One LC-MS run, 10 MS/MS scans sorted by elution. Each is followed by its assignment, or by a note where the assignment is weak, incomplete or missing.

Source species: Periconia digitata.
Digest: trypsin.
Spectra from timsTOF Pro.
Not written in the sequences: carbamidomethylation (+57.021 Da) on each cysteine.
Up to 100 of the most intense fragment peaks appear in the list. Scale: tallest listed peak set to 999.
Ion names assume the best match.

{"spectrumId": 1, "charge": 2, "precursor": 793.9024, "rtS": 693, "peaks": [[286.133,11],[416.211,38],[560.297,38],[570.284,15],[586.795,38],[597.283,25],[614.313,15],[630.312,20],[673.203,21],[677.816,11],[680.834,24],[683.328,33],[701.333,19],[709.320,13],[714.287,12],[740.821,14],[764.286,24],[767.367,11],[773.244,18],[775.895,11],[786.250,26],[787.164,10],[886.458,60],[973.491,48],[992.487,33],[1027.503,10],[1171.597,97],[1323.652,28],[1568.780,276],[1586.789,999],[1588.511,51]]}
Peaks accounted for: y6 = 560.297; y10 = 886.458; y11 +S = 973.491; y13 +PT = 1171.597; b4 = 416.211; b6 +PT = 614.313; b7 +S = 701.333; b11 = 1027.503; b6-NH3 = 597.283; b7-H2O = 683.328; prec = 1586.789
Ranking:
1) QVTSPTSPASAPSGATK - fairly high
Modified residues: none
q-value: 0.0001
Residues whose order the peaks leave open: Q1-S4, P5-T6, P8-A11, P12-K17

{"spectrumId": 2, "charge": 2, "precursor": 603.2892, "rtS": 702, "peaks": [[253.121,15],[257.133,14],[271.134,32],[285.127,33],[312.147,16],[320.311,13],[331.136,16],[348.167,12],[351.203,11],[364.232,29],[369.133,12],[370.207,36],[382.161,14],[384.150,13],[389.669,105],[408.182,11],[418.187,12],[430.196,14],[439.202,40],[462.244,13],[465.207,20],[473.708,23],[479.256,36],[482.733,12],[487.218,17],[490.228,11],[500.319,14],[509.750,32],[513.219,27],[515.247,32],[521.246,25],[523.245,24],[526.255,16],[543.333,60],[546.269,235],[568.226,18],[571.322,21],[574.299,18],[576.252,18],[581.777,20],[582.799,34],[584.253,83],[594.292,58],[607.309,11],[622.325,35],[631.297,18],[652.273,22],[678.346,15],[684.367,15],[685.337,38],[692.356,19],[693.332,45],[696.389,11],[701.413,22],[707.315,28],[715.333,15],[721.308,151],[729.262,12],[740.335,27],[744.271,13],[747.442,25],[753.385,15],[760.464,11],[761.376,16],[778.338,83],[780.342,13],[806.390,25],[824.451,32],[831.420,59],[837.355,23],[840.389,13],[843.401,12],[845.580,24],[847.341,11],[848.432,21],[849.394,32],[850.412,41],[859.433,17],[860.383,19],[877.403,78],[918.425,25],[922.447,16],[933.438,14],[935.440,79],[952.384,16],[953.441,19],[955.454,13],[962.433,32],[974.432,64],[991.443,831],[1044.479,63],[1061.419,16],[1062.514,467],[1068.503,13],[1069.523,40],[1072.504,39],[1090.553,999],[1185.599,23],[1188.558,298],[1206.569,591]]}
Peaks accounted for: y6 = 622.325; y10 = 1068.503; b2 +HF = 285.127; b4 +NN = 513.219; b5 +A = 584.253; b6 +H = 721.308; b7 +G = 778.338; b7++ = 389.669; b8 +V = 877.403; b8++ = 439.202; b9 +N = 991.443; y3-NH3 = 312.147; y10-NH3++ = 526.255; b8-NH3 = 860.383; b8-H2O++ = 430.196; b9-NH3 = 974.432; b9-H2O++ = 487.218; b10-H2O = 1072.504; a2 = 257.133; prec-H2O++ = 594.292; internal-GVNV = 370.207
Ranking:
1) HFNNAHGVNVP - high
Modified residues: none
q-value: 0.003
Residues whose order the peaks leave open: V10-P11

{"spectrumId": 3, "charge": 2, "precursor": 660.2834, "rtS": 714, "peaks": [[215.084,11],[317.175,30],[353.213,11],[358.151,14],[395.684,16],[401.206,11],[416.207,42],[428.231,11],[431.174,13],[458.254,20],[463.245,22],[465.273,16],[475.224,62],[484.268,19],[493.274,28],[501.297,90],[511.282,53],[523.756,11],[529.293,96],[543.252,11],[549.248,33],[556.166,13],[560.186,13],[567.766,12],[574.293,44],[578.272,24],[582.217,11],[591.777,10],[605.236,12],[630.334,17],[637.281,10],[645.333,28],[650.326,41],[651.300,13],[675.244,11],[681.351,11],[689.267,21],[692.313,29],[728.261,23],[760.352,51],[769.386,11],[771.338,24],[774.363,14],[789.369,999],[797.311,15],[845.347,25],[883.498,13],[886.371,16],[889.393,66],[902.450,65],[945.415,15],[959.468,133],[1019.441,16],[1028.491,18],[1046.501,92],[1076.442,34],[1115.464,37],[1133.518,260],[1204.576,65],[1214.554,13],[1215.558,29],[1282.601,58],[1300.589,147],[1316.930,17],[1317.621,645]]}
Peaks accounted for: y4 = 475.224; y5 +V = 574.293; y6 +A = 645.333; y7 +D = 760.352; y8 +E = 889.393; b4 = 431.174; b6 +ED = 675.244; b8 +AV = 845.347; y10-H2O = 1115.464; b7-H2O = 728.261
Ranking:
1) SVDEEDAVANDR - fairly high
Modified residues: none
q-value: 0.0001
Residues whose order the peaks leave open: S1-E4, A9-R12

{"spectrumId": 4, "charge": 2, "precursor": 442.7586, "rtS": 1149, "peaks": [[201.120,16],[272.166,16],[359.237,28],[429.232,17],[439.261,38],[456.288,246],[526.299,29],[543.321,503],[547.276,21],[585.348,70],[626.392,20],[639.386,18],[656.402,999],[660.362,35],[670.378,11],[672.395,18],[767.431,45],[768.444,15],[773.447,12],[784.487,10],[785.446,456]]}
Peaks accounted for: y3 +ALR = 359.237; y4 +P = 456.288; y5 +S = 543.321; y5++ = 272.166; y6 +I = 656.402; y7 +E = 785.446; b4 = 429.232; y4-NH3 = 439.261; y5-NH3 = 526.299; y7-H2O = 767.431; a2 = 201.120
Ranking:
1) VEISPALR - high
Modified residues: none
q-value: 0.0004
Residues whose order the peaks leave open: A6-R8

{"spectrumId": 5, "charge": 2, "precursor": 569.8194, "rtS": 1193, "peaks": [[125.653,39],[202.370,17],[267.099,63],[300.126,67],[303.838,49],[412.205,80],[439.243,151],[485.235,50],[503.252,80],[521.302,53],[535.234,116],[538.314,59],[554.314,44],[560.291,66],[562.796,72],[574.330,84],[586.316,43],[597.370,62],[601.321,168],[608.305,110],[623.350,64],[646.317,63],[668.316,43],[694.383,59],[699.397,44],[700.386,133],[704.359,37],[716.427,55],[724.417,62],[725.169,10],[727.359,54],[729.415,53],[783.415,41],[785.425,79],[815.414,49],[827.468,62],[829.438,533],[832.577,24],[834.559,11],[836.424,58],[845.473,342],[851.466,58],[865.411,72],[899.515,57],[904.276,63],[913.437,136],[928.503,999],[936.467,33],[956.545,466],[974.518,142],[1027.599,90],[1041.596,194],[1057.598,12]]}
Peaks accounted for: y6 = 601.321; y7 +V = 700.386; y8 +E = 829.438; y9 +V = 928.503; y10 +L = 1041.596; y10++ = 521.302; b4 = 439.243; b5 +V = 538.314; b7 +VS = 724.417; y5-NH3 = 485.235; b10-H2O = 974.518
Ranking:
1) PLVEVVSGNPK - high
Modified residues: none
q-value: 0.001
Residues whose order the peaks leave open: V6-S7, G8-K11

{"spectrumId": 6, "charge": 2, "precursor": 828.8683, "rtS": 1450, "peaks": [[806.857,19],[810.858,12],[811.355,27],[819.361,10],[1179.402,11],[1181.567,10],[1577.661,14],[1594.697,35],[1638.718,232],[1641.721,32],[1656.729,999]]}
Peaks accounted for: none made
Ranking: unassigned

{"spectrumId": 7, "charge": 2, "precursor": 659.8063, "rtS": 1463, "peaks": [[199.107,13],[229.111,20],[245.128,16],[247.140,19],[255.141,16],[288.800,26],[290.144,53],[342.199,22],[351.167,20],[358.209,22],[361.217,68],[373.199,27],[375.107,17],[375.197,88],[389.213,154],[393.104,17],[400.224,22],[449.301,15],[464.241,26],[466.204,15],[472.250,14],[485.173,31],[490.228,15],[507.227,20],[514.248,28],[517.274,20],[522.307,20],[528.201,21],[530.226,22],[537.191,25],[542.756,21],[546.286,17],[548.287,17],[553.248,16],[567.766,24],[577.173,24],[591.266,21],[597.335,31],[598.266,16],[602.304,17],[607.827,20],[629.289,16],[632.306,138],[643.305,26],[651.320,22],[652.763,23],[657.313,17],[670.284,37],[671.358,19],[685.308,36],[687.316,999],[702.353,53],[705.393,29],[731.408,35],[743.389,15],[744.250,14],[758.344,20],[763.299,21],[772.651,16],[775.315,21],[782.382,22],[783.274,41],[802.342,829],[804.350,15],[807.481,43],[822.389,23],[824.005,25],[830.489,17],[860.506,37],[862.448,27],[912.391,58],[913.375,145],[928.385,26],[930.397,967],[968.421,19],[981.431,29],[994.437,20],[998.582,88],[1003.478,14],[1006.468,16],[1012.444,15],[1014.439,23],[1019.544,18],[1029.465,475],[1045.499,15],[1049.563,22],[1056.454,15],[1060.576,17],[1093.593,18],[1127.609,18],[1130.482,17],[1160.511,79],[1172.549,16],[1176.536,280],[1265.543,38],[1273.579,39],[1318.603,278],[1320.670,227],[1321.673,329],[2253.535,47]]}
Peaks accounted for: y2 +DR = 290.144; y5 +PNW = 687.316; y6 +D = 802.342; y7 +Q = 930.397; y9 +FV = 1176.536; b4 = 389.213; b5 +Q = 517.274; b6 +D = 632.306; b9 +PNW = 1029.465; y5-NH3 = 670.284; y7-H2O = 912.391; y7-NH3 = 913.375; b9-NH3 = 1012.444; prec = 1318.603; internal-FV = 247.140; internal-FVQ = 375.197; internal-FVQD = 490.228
Ranking:
1) AAFVQDPNWDR - high
Modified residues: none
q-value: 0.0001
Residues whose order the peaks leave open: F3-V4, P7-W9, D10-R11

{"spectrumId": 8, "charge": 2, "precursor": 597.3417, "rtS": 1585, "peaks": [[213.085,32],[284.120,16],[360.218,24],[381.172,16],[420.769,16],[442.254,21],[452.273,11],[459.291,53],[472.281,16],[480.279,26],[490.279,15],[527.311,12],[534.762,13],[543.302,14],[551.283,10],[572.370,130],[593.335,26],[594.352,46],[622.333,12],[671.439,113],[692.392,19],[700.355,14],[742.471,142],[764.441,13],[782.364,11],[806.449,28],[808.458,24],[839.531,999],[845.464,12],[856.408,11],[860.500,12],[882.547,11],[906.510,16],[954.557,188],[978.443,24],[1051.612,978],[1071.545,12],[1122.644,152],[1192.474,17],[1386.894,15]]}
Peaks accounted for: y3 +NVK = 360.218; y4 +V = 459.291; y5 +I = 572.370; y6 +V = 671.439; y7 +A = 742.471; y8 +P = 839.531; y9 +D = 954.557; y10 +P = 1051.612; y11 +A = 1122.644; internal-PD = 213.085; internal-APD = 284.120; internal-APDP = 381.172
Ranking:
1) AAPDPAVIVNVK - high
Modified residues: none
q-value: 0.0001
Residues whose order the peaks leave open: N10-K12

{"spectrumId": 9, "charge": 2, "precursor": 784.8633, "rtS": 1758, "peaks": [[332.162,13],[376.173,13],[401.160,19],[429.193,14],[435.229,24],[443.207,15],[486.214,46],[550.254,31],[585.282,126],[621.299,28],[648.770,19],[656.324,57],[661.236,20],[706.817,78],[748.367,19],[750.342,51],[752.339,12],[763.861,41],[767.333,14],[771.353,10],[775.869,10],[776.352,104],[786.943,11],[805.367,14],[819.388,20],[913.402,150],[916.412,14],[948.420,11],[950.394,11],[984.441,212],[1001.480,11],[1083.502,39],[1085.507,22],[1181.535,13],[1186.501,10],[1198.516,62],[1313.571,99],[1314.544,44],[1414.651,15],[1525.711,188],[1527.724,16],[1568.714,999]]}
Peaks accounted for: y3 +CKK = 435.229; y4 +D = 550.254; y5 +A = 621.299; y6 +E = 750.342; y7 +Y = 913.402; y8 +A = 984.441; y9 +V = 1083.502; y10 +D = 1198.516; y11 +D = 1313.571; y12++ +V = 706.817; b4 = 486.214; b5 +V = 585.282; b6 +A = 656.324; b7 +Y = 819.388; b8 +E = 948.420; y10-NH3 = 1181.535; y11-NH3++ = 648.770; prec-H2O++ = 775.869; prec-NH3++ = 776.352; prec = 1568.714; internal-VDDV = 429.193
Ranking:
1) (+43.01)-LVDDVAYEADCKK - fairly high
Modified residues: carbamylation on the N-terminus
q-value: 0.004
Residues whose order the peaks leave open: C11-K13

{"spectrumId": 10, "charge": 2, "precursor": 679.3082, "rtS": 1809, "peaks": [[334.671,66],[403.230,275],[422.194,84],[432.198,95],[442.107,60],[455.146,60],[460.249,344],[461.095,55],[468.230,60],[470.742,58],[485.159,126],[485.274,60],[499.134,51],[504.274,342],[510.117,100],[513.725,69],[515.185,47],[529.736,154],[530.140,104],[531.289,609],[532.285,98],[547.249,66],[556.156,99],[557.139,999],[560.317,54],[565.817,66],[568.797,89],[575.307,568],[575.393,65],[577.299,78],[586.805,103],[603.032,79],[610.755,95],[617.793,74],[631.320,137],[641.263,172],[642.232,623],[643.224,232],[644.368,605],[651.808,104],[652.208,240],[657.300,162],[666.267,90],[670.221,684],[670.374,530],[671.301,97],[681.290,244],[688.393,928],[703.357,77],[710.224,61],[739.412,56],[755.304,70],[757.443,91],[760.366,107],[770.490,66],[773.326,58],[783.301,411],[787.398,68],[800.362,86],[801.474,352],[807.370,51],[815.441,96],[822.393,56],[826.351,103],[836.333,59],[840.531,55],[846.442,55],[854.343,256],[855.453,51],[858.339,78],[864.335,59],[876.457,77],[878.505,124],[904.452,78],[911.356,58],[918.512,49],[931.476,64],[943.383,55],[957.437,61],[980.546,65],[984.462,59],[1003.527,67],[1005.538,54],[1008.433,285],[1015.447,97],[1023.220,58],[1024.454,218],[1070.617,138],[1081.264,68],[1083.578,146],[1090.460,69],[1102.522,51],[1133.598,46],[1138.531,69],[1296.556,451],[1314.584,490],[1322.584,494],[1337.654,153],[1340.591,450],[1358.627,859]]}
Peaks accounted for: y3 +IDR = 403.230; y4 +T = 504.274; y5 +A = 575.307; y6 +L = 688.393; y7 +L = 801.474; y9 +SD = 1003.527; b4 = 442.107; b5 +D = 557.139; b6 +L = 670.221; b7 +L = 783.301; b8 +A = 854.343; y6-H2O = 670.374; y10-H2O = 1138.531; b6-H2O = 652.208; b8-H2O = 836.333; a7 = 755.304; a8 = 826.351
Ranking:
1) SNESDLLATIDR plus an aluminium ion in place of three protons (+23.958 Da), site not determined - fairly high